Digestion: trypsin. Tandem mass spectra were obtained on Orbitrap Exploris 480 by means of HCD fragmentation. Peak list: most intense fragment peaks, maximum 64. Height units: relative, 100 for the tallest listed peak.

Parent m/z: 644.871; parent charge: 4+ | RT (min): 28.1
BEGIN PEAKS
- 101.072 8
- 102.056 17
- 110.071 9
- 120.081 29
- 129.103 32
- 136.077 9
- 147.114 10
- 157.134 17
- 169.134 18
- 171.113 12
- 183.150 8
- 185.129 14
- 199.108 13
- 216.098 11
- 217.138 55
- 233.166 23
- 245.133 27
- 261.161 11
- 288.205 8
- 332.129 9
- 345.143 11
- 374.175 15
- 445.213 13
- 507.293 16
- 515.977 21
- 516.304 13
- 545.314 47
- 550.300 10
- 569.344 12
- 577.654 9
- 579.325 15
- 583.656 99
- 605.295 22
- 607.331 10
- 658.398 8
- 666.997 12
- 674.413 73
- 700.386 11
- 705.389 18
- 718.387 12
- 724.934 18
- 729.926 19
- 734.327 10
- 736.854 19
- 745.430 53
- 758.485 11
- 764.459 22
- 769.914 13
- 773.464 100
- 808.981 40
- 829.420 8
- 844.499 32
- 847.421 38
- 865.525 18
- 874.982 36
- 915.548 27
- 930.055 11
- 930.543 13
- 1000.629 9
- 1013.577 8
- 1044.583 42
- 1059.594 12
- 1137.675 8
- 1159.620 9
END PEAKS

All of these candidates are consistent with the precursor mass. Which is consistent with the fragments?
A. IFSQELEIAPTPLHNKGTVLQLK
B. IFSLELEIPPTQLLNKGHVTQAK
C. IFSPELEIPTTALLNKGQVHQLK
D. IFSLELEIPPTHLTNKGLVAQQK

A, that is, IFSQELEIAPTPLHNKGTVLQLK. Matched b and y ion counts: 16 for A, 2 for B, 2 for C and 2 for D.

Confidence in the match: 0.99
Fragment assignments: 101.07 Q immonium | 102.06 E immonium | 110.07 H immonium | 120.08 F immonium | 129.10 y(1)-H2O | 147.11 y(1) | 233.17 a(2) | 261.16 b(2) | 345.14 int. SQE | 515.98 y(14)+++ | 569.34 y(10)++ | 605.30 b(5) | 674.41 y(12)++ | 718.39 b(6) | 724.93 y(13)++ | 758.49 y(7) | 764.46 y(14)-H2O++ | 773.46 y(14)++ | 808.98 y(15)++ | 829.42 b(7)-H2O | 847.42 b(7) | 865.53 y(16)++ | 930.06 y(17)++ | 1000.63 y(9) | 1137.68 y(10)
Apparently also in the isolation window: IMEAVSIPVMAK [z=2] - 245.13 b(2) | 374.18 b(3) | 445.21 b(4) | 545.31 y(5) | 658.40 y(6) | 745.43 y(7) | 844.50 y(8) | 1044.58 y(10)